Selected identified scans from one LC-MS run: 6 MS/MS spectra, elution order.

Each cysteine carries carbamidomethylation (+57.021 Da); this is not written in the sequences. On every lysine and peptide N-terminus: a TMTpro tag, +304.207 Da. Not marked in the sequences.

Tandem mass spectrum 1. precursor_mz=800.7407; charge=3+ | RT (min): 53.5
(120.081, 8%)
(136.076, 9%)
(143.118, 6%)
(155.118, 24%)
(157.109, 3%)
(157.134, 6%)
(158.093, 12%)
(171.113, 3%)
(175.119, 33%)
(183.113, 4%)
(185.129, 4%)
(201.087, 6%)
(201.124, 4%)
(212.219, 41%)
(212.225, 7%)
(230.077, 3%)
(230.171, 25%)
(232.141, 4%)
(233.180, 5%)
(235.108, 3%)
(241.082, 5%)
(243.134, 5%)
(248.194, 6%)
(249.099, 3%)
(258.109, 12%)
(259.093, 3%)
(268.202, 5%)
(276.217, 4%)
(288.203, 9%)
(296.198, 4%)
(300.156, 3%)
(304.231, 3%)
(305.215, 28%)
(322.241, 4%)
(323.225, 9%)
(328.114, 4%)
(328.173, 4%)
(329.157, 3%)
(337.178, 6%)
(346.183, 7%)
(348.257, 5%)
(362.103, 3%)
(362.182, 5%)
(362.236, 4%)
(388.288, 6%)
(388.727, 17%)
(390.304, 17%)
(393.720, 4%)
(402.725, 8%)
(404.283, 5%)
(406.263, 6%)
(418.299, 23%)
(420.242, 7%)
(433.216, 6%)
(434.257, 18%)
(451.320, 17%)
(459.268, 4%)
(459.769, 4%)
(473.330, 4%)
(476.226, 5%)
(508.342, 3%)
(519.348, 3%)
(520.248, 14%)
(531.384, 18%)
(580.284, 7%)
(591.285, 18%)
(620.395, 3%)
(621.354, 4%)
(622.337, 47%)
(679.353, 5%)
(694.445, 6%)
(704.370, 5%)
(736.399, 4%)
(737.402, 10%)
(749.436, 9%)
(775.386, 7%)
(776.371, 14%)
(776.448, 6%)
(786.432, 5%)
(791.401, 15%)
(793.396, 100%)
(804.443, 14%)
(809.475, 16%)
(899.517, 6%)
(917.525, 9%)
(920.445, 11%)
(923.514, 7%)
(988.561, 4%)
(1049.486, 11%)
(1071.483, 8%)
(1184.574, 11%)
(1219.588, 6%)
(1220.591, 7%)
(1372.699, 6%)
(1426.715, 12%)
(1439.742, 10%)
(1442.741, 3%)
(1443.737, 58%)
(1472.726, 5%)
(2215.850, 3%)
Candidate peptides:
  ESM(+15.99)SLLAEGLEESLASSGGGR, 90%
Molecular formula: C92[13C]7H167N25[15N]2O39S
Error: +8.0 ppm
Intensity explained: 23%
Backbone bonds with an ion: 12 of 20
Fragment ions:
157.109 y1-H2O
158.093 y1-NH3
175.119 y1
232.141 y2
305.215 whole tag
328.173 y4-H2O
329.157 y4-NH3
346.183 y4
406.263 a1
433.216 y5
434.257 b1
520.248 y6
591.285 y7
704.370 y8
791.401 y9
804.443 b5-CH4SO
917.525 b6-CH4SO
920.445 y10
988.561 b7-CH4SO
1049.486 y11
1219.588 y13
1220.591 y13+i

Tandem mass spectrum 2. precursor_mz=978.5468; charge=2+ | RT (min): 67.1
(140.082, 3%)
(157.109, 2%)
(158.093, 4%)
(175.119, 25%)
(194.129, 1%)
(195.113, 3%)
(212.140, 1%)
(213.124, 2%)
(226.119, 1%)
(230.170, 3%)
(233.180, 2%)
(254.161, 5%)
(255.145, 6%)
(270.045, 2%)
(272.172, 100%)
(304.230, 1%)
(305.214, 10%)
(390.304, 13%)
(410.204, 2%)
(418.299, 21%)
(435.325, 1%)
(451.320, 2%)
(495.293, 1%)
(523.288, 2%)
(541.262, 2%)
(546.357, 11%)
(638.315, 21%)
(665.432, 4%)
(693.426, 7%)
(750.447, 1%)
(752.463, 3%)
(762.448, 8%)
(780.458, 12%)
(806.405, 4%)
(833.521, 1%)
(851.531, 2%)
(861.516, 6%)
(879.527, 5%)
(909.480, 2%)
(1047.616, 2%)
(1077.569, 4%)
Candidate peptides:
  IQFSVPAPPSQLDPR, 99%
Molecular formula: C83[13C]7H143N21[15N]2O25
Error: -0.5 ppm
Intensity explained: 91%
Backbone bonds with an ion: 8 of 14
Organism: Rattus norvegicus
Fragment ions:
157.109 y1-H2O
158.093 y1-NH3
175.119 y1
195.113 int(PP)
254.161 y2-H2O
255.145 y2-NH3
272.172 y2
305.214 whole tag
390.304 a1
410.204 int(PPSQ)
418.299 b1
523.288 int(PPSQL)
541.262 int(PSQLD)
546.357 b2
638.315 int(PPSQLD)
665.432 a3
693.426 b3
752.463 a4
762.448 b4-H2O
780.458 b4
851.531 a5
861.516 b5-H2O
879.527 b5
909.480 y8
1047.616 b7
1077.569 y10

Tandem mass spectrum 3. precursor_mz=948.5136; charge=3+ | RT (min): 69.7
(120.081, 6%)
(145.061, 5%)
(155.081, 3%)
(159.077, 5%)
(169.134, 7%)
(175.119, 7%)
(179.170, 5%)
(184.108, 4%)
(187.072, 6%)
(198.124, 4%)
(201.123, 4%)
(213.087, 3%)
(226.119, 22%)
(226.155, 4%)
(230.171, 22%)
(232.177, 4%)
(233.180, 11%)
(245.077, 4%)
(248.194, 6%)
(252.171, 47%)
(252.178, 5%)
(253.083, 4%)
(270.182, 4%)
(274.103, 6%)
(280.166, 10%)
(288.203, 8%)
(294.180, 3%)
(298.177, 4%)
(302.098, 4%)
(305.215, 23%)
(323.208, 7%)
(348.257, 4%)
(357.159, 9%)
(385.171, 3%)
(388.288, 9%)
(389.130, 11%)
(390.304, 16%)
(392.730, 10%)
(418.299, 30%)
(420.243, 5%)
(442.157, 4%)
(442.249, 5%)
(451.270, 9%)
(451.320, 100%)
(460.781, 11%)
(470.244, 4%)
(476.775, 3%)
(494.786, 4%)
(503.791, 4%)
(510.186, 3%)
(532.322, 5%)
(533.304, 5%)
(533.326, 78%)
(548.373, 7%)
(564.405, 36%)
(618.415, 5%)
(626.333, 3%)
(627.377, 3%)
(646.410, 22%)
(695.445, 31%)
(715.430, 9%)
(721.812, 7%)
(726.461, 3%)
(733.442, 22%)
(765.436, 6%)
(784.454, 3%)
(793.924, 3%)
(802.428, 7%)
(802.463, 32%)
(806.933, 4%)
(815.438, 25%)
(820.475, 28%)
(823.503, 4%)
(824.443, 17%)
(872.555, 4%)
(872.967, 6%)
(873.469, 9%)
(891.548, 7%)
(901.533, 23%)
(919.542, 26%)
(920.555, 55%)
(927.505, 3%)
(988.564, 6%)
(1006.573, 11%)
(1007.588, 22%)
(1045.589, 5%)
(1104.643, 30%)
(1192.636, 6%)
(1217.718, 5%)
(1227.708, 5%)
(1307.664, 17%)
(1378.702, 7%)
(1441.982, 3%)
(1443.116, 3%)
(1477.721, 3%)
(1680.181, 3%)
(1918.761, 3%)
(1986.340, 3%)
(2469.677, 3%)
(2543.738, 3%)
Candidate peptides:
  LDLSSVSGEDATM(+15.99)LPSPQMLK, 90%
Molecular formula: C110[13C]14H209N25[15N]4O41S2
Error: +8.3 ppm
Intensity explained: 67%
Backbone bonds with an ion: 18 of 20
Organism: Rattus norvegicus
Fragment ions:
145.061 int(SG)
159.077 int(GE-CO)
187.072 int(GE)
198.124 int(PQ-CO)
201.123 int(LS)
226.119 int(PQ)
245.077 int(ED)
274.103 int(SGE)
280.166 int(LPS-H2O)
298.177 int(LPS)
302.098 int(GED)
305.215 whole tag
357.159 int(PQM)
389.130 int(SGED)
390.304 a1
418.299 b1
451.320 y1
460.781 y5^2
470.244 int(PQML)
533.326 b2
564.405 y2
618.415 a3
646.410 b3
695.445 y3
715.430 b4-H2O
733.442 b4
802.463 b5-H2O
820.475 b5
823.503 y4
891.548 a6
901.533 b6-H2O
919.542 b6
920.555 y5
988.564 b7-H2O
1006.573 b7
1007.588 y6
1045.589 b8-H2O
1104.643 y7
1192.636 b9
1217.718 y8
1307.664 b10
1378.702 b11

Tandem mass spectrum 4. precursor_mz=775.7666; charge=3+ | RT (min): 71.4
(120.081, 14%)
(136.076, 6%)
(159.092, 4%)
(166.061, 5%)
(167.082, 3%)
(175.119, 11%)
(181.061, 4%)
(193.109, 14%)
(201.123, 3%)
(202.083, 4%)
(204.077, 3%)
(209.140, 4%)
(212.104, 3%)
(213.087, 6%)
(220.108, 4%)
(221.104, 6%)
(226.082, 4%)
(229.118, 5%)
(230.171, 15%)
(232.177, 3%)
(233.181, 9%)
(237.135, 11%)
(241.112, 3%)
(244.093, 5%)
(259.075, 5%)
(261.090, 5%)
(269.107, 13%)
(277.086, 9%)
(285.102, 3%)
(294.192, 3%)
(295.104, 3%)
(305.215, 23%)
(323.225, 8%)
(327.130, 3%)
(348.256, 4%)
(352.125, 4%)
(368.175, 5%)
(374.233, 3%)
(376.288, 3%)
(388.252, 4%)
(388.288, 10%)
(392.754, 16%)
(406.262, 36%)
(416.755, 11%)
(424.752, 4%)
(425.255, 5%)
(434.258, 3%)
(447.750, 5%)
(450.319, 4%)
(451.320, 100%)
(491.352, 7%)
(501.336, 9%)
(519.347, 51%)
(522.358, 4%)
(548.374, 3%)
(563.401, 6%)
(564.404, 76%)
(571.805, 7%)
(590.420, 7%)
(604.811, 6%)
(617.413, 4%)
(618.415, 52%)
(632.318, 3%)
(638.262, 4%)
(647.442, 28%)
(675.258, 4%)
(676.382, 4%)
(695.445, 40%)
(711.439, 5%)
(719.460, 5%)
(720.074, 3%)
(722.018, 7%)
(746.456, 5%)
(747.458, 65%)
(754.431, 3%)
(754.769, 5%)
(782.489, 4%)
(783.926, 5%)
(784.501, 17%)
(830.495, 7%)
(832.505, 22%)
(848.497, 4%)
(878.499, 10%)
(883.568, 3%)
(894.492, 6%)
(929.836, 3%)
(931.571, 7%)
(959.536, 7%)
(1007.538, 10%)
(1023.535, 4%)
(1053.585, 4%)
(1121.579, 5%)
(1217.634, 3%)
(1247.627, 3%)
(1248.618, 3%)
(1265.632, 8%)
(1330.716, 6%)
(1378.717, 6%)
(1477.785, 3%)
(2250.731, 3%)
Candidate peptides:
  TIVEMENSGLVHM(+15.99)LK, 98%
Molecular formula: C89[13C]14H175N21[15N]4O30S2
Error: +2.2 ppm
Intensity explained: 60%
Backbone bonds with an ion: 13 of 14
Organism: Rattus norvegicus
Fragment ions:
201.123 int(VE-CO)
202.083 int(NS)
209.140 int(VH-CO)
226.082 int(EN-H2O)
229.118 int(VE)
237.135 int(VH)
244.093 int(EN)
261.090 int(EM)
285.102 int(HM(+15.99))
305.215 whole tag
392.754 y4-CH4SO^2
406.262 b1
424.752 y4^2
451.320 y1
491.352 a2
501.336 b2-H2O
519.347 b2
564.404 y2
590.420 a3
618.415 b3
647.442 y3-CH4SO
711.439 y3
719.460 a4
747.458 b4
754.431 prec-CH4SO^3
754.769 prec-CH4SO^3+i
784.501 y4-CH4SO
848.497 y4
878.499 b5
883.568 y5-CH4SO
1007.538 b6
1121.579 b7
1247.627 b9-H2O
1248.618 b9-NH3
1265.632 b9
1378.717 b10
1477.785 b11

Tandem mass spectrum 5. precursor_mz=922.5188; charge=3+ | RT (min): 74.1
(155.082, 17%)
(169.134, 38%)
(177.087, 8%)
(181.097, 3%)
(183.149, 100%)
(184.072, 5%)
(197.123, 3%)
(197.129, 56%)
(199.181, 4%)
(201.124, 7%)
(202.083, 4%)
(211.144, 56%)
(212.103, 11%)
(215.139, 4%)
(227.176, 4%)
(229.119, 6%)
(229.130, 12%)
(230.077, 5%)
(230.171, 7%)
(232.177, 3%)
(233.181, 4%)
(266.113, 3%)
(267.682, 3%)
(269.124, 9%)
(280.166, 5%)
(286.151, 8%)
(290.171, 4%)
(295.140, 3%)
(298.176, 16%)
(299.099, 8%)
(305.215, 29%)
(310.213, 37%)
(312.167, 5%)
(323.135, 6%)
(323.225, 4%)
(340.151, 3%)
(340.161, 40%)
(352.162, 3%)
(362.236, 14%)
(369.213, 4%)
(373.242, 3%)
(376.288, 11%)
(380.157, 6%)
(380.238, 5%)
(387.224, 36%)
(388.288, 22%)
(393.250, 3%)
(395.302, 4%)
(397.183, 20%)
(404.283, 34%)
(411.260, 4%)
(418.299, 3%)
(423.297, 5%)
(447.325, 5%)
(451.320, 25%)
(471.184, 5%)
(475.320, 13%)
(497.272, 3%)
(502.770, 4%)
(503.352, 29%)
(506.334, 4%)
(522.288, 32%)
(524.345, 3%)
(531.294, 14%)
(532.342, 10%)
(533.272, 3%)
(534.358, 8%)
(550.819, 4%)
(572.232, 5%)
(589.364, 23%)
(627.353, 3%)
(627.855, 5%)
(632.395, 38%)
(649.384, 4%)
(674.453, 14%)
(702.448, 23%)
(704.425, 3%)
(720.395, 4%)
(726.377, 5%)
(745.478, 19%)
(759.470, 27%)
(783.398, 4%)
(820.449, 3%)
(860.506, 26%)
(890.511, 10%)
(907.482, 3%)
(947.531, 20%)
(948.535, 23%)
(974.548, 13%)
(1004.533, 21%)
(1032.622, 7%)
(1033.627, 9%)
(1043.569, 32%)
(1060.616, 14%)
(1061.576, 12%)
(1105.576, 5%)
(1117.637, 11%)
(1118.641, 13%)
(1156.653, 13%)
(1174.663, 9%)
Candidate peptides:
  VVELDNSIPVLLTPSGNDM(+15.99)K, 90%
Molecular formula: C109[13C]14H207N25[15N]4O39S
Error: +6.1 ppm
Intensity explained: 31%
Backbone bonds with an ion: 9 of 19
Fragment ions:
280.166 int(SIP-H2O)
298.176 int(SIP)
305.215 whole tag
310.213 int(IPV)
376.288 a1
404.283 b1
423.297 int(IPVL)
451.320 y1
471.184 int(PSGND)
503.352 b2
524.345 int(PVLLT)
534.358 y2-CH4SO
632.395 b3
649.384 y3-CH4SO
745.478 b4
820.449 y5-CH4SO
860.506 b5
907.482 y6-CH4SO
974.548 b6
1004.533 y7-CH4SO
1043.569 b7-H2O
1061.576 b7
1105.576 y8-CH4SO
1156.653 b8-H2O
1174.663 b8

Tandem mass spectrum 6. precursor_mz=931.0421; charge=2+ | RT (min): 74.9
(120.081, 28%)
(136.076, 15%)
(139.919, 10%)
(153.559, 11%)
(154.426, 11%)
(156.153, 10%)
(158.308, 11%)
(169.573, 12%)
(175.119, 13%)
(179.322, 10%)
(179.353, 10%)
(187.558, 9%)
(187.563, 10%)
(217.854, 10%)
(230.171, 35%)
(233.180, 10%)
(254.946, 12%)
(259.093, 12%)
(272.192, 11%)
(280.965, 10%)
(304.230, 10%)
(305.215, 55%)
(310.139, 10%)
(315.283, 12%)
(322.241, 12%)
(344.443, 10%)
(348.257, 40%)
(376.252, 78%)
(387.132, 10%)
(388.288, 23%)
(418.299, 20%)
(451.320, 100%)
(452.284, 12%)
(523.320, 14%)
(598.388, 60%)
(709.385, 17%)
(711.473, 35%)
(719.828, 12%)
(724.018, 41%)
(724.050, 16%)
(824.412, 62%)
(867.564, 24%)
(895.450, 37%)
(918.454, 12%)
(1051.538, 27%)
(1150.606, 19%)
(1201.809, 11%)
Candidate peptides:
  AFGEDAVGVIFK, 99%
Molecular formula: C75[13C]14H139N15[15N]4O23
Error: +2.9 ppm
Intensity explained: 57%
Backbone bonds with an ion: 10 of 11
Organism: Rattus norvegicus
Fragment ions:
120.081 Imm-F
305.215 whole tag
348.257 a1
376.252 b1
451.320 y1
523.320 b2
598.388 y2
709.385 b4
711.473 y3
824.412 b5
867.564 y5
895.450 b6
1051.538 b8
1150.606 b9

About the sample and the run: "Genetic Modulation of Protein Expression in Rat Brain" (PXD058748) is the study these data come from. This one is from Rattus norvegicus. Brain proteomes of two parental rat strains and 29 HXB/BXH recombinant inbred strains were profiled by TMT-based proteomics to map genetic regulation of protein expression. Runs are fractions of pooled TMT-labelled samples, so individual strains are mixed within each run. The sample: material: whole brain. Peptides were produced with trypsin as the protease. Which instrument and fragmentation? Orbitrap Fusion and HCD.